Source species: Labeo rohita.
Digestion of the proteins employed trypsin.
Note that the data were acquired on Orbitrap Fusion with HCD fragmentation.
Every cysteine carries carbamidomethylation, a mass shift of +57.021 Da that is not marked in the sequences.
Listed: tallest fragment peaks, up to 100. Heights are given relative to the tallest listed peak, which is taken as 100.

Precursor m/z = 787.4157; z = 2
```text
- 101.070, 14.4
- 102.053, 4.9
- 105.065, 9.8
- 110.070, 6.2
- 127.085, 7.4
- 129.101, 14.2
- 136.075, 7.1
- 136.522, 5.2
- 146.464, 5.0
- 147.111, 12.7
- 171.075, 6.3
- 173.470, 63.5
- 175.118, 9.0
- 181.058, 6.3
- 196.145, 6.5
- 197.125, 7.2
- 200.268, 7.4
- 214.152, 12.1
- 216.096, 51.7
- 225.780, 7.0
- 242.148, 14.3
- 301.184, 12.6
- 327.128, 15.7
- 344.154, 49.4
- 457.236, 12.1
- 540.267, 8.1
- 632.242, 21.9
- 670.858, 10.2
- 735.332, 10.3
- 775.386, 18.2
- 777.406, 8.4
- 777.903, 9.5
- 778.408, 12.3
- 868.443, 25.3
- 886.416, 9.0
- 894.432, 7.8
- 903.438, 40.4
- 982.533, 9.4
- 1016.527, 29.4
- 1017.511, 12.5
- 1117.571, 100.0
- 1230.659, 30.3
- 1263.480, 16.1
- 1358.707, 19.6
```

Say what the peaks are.
175.118,y1 +R
775.386,y6
903.438,y7 +Q
1016.527,y8 +L
1117.571,y9 +T
1230.659,y10 +I
1358.707,y11 +Q
216.096,b2 +SQ
344.154,b3 +Q
457.236,b4 +I
886.416,y7-NH3
670.858,y11-H2O 2+
327.128,b3-NH3
540.267,b5-H2O
778.408,precursor-H2O 2+
214.152,int. QI-CO
242.148,int. QI
101.070,imm Q
102.053,imm E

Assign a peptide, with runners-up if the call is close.
SQQITLQEQEITR (prob. 99%)

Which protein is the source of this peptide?
Flotillin (ROHU_008817, A0A498M5I5), residues 262 to 274.

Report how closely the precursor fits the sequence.
Since the calculated m/z is 787.4127, the error works out to +3.9 ppm.

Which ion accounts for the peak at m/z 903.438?
m/z 903.438: y7, the last 7 residues (QEQEITR), charge 1+.

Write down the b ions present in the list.
b2, b3 and b4.